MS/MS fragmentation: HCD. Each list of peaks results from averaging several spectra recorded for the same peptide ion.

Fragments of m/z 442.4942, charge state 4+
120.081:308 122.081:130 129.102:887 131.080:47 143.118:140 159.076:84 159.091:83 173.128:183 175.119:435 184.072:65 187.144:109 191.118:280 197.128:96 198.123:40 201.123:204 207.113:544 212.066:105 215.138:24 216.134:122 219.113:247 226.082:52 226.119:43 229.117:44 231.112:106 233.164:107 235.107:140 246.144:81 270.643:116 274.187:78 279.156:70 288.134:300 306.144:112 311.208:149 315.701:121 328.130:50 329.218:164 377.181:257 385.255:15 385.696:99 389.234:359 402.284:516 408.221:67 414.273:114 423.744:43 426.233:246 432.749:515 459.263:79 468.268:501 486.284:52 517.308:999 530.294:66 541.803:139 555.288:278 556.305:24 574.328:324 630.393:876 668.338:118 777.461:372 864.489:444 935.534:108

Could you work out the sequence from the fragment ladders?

Charge 4+ and m/z 442.4942 put the neutral mass of the precursor at 1765.948 Da.

y ladder, starting at 19.018 for water plus a proton, read from the C-terminus:
y1 175.119: +156.101 = R
y2 274.187: +99.068 = V
y3 402.284: +128.097 = K
y4 517.308: +115.024 = D
y5 630.393: +113.085 = L/I
y6 777.461: +147.068 = F
y7 864.489: +87.028 = S
y8 935.534: +71.045 = A
Subtract the last y ion from the whole peptide (MH+): 831.42 = an unread stretch

b ions: N-terminus first, starting mass one proton (1.007):
b2 216.134: +215.127 = tentatively K + S, order unknown
b3 329.218: +113.084 = L/I

Given the precursor mass, the b ion at 329.218 and the y ion at 935.534 break bonds that are 503.21 apart: an unread stretch

Partial sequence: (215.127 Da)L(503.21 Da)ASFLDKVR. Any L could be I.

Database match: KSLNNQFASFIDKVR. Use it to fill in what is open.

Gap 215.127 -> KS (215.127)
Gap 503.21 -> NNQF (503.213)
Its calculated mass is 1765.948 Da, and the precursor gives 1765.948.

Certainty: 0.99
Peak annotations: y4 (517.308), y5 (630.393), int. SF-CO (207.113), y3 (402.284), y7(2+) (432.749), y8(2+) (468.268), y7 (864.489), y1 (175.119), y6 (777.461), y6(2+) (389.234), immonium F (120.081), int. FAS-H2O (288.134), int. FA-CO (191.118), int. FA (219.113), b4-NH3 (426.233), int. SL (201.123), int. SL-CO (173.128), b3 (329.218), b3-H2O (311.208), int. SF (235.107), y9(2+) (541.803), b2 (216.134), y5(2+) (315.701), b6-NH3 (668.338), b5-NH3(2+) (270.643), int. FAS (306.144), y8 (935.534), int. AS (159.076), y8-H2O(2+) (459.263), y2 (274.187), b5(2+) (279.156), int. AS-CO (131.080), int. ID (229.117), y7-H2O(2+) (423.744), b2-H2O (198.123), y3-NH3 (385.255)